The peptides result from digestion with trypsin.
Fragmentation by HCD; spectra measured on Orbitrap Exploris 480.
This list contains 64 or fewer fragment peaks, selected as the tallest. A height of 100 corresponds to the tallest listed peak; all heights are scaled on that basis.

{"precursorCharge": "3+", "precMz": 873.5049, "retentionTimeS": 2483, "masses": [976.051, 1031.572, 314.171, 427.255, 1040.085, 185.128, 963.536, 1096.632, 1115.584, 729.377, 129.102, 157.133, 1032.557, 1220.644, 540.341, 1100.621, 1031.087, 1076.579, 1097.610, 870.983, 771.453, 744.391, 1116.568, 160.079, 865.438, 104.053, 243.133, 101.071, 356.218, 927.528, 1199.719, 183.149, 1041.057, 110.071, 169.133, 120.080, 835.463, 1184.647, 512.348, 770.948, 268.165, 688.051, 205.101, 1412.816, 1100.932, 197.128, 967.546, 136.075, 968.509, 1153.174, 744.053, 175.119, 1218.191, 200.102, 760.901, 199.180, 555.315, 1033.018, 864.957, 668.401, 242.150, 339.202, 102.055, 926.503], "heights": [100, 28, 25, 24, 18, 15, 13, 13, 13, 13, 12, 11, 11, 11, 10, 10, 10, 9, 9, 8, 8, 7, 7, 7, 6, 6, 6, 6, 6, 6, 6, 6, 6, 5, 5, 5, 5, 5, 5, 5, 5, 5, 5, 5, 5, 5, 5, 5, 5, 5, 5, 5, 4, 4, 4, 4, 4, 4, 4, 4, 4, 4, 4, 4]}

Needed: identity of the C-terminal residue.
Arginine [R].

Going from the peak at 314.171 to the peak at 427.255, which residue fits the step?
The gap equals 113.084 and corresponds to leucine or isoleucine (L/I), which has a residue mass of 113.084.

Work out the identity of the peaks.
[(175.119, "y1"), (1199.719, "y11"), (1412.816, "y14"), (770.948, "y15++"), (835.463, "y16++"), (870.983, "y17++"), (927.528, "y18++"), (976.051, "y19++"), (1040.085, "y20++"), (1096.632, "y21++"), (1153.174, "y22++"), (185.128, "b2"), (314.171, "b3"), (427.255, "b4"), (540.341, "b5"), (668.401, "b6"), (967.546, "y19-NH3++"), (1031.087, "y20-H2O++"), (1031.572, "y20-NH3++"), (157.133, "a2"), (512.348, "a5"), (242.150, "int. LQ"), (243.133, "int. LE"), (339.202, "int. LQP"), (356.218, "int. LEL"), (101.071, "Q immonium"), (102.055, "E immonium"), (771.453, "y15++ M+1")]

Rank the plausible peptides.
1. ALELLQPLAEQGGVVGKEAKELIGR - 99%